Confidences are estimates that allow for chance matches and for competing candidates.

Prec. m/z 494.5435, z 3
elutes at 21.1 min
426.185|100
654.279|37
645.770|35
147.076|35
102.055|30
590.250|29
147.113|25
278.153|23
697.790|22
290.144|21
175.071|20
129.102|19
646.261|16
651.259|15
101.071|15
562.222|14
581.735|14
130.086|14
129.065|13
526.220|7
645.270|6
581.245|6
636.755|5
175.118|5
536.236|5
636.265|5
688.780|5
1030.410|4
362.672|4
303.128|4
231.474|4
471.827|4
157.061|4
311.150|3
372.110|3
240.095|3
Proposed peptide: SSQQREN(deam)DEEMK (98%)
Mods: deamidation on N7
Calculated mass: 1480.6100 Da
Precursor error: -0.9 ppm
Explained intensity: 64%
Cleavages seen: 8 of 11
Protein: Bromodomain-containing protein 1 (BRD1, O95696)
Position in protein: 505-516
Observed mass: 1480.609 Da
Fragment annotation: {"immonium Q": 101.07, "immonium E": 102.06, "y1-H2O": 129.10, "y1-NH3": 130.09, "a2": 147.08, "y1": 147.11, "b2-H2O": 157.06, "b2": 175.07, "y2": 278.15, "b3": 303.13, "y8++": 526.22, "y4": 536.24, "y9-H2O++": 581.25, "y9-NH3++": 581.74, "y9++": 590.25, "y10-H2O++": 645.27, "y10-NH3++": 645.77, "y5": 651.26, "y10++": 654.28, "y11-H2O++": 688.78, "y11++": 697.79}

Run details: Sample source (organism): Homo sapiens. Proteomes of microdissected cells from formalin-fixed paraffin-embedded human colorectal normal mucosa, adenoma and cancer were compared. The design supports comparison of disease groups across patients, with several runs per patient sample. Recorded for this sample: material: colorectal tissue, microdissected cells (FFPE); clinical group: adenoma. Enzymatic digestion was performed using trypsin. Fragmentation used: HCD.